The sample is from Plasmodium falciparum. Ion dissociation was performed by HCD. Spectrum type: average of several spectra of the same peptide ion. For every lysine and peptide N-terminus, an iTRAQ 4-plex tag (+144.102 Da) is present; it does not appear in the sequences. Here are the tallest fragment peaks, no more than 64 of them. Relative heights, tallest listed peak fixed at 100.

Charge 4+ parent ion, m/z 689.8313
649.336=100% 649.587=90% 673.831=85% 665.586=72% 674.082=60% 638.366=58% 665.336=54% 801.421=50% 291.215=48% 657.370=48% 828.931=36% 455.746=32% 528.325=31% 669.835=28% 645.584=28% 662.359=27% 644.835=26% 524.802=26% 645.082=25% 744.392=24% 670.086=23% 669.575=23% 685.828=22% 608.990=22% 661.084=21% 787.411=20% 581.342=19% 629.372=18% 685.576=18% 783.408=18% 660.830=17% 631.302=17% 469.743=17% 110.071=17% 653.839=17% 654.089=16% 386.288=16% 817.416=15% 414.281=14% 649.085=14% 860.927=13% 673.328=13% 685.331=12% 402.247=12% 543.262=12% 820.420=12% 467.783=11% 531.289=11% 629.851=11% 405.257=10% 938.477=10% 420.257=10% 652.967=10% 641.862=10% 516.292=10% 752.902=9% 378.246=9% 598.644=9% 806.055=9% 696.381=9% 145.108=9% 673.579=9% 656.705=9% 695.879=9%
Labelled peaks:
110.071 → Imm-H
145.108 → intact tag
291.215 → y1
386.288 → a3
402.247 → y2-18
414.281 → b3
420.257 → y2
467.783 → y5^2
469.743 → b8^2
516.292 → y6-17^2
524.802 → y6^2
528.325 → b4
531.289 → y3-17
543.262 → b9^2
581.342 → y7^2
629.372 → a5
629.851 → y8-17^2
638.366 → y8^2
657.370 → b5
662.359 → y4
665.336 → prec-98^4
665.586 → prec-98^4 iso1
673.831 → prec-64^4
674.082 → prec-64^4 iso1
685.331 → prec-18^4
685.576 → prec-17^4
685.828 → prec-17^4 iso1
695.879 → y9^2
696.381 → y9^2 iso1
752.902 → y10^2
783.408 → b7-18
787.411 → y11-98^2
801.421 → b7
860.927 → y12-98^2
938.477 → b8
Leading candidate: VGINESGHM(+15.99)S(+79.97)NDNINKNQEK
Certainty: 99%
Theoretical neutral mass: 2755.2962 Da
Residues the ladder does not order: V1-I3, S6-G7, N17-Q18